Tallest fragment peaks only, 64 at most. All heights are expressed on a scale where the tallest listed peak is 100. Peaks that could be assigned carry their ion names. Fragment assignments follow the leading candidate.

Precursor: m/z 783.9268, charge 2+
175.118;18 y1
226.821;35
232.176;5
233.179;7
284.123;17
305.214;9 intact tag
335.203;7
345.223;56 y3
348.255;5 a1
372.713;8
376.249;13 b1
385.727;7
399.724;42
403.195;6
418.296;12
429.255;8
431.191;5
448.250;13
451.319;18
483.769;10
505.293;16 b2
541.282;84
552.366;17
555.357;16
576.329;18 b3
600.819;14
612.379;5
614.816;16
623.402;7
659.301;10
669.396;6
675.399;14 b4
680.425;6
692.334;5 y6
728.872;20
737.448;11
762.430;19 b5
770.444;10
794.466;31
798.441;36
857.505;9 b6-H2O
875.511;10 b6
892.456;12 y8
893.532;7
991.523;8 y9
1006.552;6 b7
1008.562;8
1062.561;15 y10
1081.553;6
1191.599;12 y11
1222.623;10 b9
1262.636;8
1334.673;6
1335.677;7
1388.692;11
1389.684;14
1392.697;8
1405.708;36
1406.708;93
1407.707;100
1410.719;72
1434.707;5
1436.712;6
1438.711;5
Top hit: (+304.21)-AEAVSIMTDAVR [very high, 99%]
Mass error: -1.1 ppm; Intensity explained: 22%; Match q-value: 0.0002; Observed mass: 1565.839 Da

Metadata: Cleavage enzyme: trypsin. The experiment used Orbitrap Fusion Lumos as its mass spectrometer.